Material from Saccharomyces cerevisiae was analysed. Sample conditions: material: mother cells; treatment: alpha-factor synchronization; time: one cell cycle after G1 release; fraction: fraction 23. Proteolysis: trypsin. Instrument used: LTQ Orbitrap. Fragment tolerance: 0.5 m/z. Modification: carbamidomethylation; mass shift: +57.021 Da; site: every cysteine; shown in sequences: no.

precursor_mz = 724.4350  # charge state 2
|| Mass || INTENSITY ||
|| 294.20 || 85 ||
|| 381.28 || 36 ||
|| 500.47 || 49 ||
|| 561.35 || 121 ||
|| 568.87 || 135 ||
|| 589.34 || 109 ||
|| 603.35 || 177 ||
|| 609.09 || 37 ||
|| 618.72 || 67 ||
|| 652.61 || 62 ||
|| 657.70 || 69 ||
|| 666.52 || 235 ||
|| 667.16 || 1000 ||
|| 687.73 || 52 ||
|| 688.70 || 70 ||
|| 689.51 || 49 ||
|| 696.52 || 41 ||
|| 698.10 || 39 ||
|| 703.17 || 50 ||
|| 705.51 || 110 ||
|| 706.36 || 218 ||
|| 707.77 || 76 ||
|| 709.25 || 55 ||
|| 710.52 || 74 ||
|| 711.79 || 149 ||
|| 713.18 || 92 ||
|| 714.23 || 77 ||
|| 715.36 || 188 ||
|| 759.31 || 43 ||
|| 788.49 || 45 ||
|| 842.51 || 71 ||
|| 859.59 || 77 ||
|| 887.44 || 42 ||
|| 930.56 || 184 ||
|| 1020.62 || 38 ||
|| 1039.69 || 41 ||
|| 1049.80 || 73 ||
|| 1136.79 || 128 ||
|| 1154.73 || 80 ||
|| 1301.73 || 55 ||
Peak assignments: y5 (603.35), y7 (859.59), y10 (1154.73), b3 (294.20), b6 (589.34), b12 (1301.73), y7-NH3 (842.51), y10-H2O (1136.79), y10-H2O^2+ (568.87), a6 (561.35), parent-H2O^2+ (715.36)
Candidate peptides:
1) VPPVVPKKNDNLK (0.90)
Precursor error: -0.3 ppm; Bonds covered: 4 of 12; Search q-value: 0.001; Protein match: Altered inheritance of mitochondria protein 3 (AIM3, P38266); Species: Saccharomyces cerevisiae; Order not fixed by the main ion series: V1-P3, V4-P6, N9-L12